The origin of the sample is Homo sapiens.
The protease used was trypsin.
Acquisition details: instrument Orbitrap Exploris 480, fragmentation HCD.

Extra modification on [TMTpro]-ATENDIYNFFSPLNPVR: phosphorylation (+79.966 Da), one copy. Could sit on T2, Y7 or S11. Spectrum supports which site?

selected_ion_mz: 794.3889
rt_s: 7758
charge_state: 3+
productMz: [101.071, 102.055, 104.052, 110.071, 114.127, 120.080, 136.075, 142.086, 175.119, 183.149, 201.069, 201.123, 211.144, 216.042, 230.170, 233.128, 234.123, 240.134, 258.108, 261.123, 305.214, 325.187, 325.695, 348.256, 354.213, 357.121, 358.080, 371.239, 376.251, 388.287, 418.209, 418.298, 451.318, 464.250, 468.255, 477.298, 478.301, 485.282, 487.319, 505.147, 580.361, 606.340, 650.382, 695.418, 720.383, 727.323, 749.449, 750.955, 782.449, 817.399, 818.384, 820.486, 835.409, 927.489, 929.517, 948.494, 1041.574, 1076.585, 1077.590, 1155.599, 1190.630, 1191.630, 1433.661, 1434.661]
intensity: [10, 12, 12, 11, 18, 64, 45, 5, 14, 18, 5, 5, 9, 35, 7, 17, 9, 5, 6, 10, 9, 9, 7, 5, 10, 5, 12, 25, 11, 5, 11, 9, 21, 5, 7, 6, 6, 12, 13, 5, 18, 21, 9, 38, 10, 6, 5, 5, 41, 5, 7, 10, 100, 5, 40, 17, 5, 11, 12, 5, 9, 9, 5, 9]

Ion(s) y7 at 782.449, y8 at 929.517 and y9 at 1076.585: match for Y7, no match for S11. Putting the modification on Y7 matches b3 at 606.340, b5 at 835.409 and b6 at 948.494; putting it on T2 does not. Site: Y7. Peptide: [TMTpro]-ATENDIY[Phospho]NFFSPLNPVR.

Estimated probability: 99%
Peak labels: 175.119 y1; 371.239 y3; 485.282 y4; 695.418 y6; 782.449 y7; 929.517 y8; 1076.585 y9; 1190.630 y10; 1433.661 y11; 376.251 b1; 477.298 b2; 606.340 b3; 720.383 b4; 835.409 b5; 948.494 b6; 354.213 y3-NH3; 468.255 y4-NH3; 817.399 b5-H2O; 818.384 b5-NH3; 348.256 a1; 183.149 internal-PL-CO; 211.144 internal-PL; 325.187 internal-PLN; 357.121 internal-IY[Phospho]; 358.080 internal-Y[Phospho]N; 505.147 internal-Y[Phospho]NF; 102.055 Imm-E; 120.080 Imm-F; 136.075 Imm-Y; 216.042 Imm-Y(ph); 305.214 whole tag; 1077.590 y9 iso1; 1191.630 y10 iso1; 1434.661 y11 iso1